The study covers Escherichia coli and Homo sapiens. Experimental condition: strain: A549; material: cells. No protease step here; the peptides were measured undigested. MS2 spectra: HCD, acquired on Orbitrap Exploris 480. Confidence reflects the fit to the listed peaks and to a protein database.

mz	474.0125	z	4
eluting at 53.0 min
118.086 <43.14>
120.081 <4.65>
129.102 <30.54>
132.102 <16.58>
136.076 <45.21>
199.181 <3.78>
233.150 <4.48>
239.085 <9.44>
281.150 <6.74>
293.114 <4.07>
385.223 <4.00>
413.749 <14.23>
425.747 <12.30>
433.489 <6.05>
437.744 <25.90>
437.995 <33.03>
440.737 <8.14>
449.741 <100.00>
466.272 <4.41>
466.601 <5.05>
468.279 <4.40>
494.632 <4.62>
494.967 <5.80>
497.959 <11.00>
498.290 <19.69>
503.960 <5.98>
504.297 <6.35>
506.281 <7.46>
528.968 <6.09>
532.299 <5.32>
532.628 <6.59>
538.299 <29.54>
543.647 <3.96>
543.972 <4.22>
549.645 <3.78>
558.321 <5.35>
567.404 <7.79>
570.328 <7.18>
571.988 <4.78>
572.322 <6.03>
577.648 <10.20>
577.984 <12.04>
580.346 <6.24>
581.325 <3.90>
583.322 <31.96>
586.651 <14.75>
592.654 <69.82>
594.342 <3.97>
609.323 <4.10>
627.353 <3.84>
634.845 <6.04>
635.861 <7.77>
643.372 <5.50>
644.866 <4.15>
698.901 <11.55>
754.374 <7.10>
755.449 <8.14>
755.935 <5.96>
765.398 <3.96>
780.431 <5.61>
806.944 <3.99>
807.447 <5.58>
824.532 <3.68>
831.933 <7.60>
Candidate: EREIVRDIKEKLCYV - 99%
PTMs: none
Chemical formula: C83H141N23O25S
Monoisotopic mass: 1892.0190 Da
Backbone bonds with an ion: 9 of 14
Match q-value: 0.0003
What each peak is: 118.09: y1, 136.08: Imm-Y, 281.15: y2, 440.74: b7-H2O^2, 449.74: b7^2, 466.27: b11^3, 498.29: y8^2, 503.96: b12^3, 504.30: b12^3 13C, 506.28: b8^2, 538.30: b13^3, 570.33: b9^2, 592.65: b14^3, 627.35: b5, 634.85: b10^2, 698.90: b11^2, 754.37: y6, 755.45: b12^2, 806.94: b13^2, 807.45: b13^2 13C